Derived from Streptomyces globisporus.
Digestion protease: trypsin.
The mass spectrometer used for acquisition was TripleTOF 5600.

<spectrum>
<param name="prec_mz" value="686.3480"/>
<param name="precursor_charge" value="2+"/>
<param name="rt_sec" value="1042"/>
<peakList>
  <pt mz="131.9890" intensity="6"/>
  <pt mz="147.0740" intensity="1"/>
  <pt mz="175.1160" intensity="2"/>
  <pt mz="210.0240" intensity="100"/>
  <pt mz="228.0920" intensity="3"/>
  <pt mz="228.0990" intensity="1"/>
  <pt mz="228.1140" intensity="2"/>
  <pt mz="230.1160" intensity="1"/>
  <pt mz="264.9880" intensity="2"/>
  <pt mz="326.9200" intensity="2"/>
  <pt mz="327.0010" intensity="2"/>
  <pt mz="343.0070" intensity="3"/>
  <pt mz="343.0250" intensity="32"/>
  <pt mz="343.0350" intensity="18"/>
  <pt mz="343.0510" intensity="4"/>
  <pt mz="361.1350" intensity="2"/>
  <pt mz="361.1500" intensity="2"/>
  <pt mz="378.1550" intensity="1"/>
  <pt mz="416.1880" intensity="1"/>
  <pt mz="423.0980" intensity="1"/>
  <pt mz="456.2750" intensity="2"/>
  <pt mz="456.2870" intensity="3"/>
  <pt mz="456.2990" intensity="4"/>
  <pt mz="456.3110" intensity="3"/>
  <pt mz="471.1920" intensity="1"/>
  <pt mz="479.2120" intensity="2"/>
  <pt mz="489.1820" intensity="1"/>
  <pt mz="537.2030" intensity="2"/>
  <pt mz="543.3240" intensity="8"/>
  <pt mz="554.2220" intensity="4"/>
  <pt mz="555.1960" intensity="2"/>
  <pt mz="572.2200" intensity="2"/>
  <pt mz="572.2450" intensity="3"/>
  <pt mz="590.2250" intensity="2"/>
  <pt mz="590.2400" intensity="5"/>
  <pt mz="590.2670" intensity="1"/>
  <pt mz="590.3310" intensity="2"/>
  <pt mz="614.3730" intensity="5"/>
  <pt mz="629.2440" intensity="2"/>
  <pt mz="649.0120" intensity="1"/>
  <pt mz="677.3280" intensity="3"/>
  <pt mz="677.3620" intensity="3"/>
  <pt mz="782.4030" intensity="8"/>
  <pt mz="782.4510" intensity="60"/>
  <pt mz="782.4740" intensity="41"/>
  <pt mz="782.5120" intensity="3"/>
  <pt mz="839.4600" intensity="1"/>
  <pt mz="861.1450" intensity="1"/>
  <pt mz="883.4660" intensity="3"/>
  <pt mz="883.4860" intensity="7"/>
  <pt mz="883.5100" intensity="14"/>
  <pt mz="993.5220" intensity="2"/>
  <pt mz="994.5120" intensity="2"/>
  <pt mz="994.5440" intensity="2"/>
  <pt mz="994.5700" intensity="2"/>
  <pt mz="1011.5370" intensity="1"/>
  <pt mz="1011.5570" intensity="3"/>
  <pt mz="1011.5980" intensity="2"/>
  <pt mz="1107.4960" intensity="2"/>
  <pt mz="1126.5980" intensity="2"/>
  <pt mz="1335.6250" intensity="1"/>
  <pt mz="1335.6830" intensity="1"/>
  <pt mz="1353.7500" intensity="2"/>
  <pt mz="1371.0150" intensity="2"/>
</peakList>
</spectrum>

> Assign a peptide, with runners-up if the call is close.
SSADQTPAASPALR
Reliability: 99%

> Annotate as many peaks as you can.
a2 = 147.0740, y1 = 175.1160, b3-H2O = 228.0990, b4 = 361.1350, y4 = 456.2870, b5-H2O = 471.1920, y5 = 543.3240, b6-H2O = 572.2200, b6 = 590.2400, y6 = 614.3730, p-H2O^2 = 677.3280, y8 = 782.4510, y9 = 883.5100, y10-NH3 = 994.5440, y10 = 1011.5570, y11 = 1126.5980

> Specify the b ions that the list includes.
b4 and b6.

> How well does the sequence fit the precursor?
The theoretical value, m/z 686.3468, yields a relative error of +1.8 ppm.

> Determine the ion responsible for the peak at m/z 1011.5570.
The peak at m/z 1011.5570 is assigned to y10, which represents the last 10 residues (QTPAASPALR), charge 1+.